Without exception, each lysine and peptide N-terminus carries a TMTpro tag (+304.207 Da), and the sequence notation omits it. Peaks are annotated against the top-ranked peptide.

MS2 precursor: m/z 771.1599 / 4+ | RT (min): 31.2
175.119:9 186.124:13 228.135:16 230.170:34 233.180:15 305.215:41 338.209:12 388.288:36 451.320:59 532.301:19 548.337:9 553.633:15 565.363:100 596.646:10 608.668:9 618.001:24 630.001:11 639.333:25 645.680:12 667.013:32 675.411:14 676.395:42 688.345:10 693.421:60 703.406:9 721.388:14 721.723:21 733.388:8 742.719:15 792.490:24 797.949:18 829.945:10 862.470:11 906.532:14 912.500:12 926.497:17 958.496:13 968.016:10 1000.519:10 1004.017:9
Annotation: 228.14 internal-LN; 305.22 tag ion; 451.32 y1; 548.34 y2-NH3; 553.63 b9+++; 565.36 y2; 596.65 b10+++; 639.33 b11+++; 675.41 y3-H2O; 676.40 y3-NH3; 688.35 b12+++; 693.42 y3; 792.49 y4; 829.95 b9++; 906.53 y5; 958.50 b11++
Proposed peptide: GRM(ox)SMKEVDEQM(ox)LNVQNK
Certainty: tentative
Not ruled out: GRMSM(ox)KEVDEQM(ox)LNVQNK, tentative
The doubt is over which residue is modified.
Precursor neutral mass: 3080.610 Da

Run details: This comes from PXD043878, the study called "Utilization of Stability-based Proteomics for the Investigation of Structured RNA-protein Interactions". The material is from Homo sapiens. The sample: strain: LNCaP; material: nuclear lysate. Proteolytic enzyme: trypsin. The instrument in this experiment was Orbitrap Exploris 480; ions were fragmented by HCD.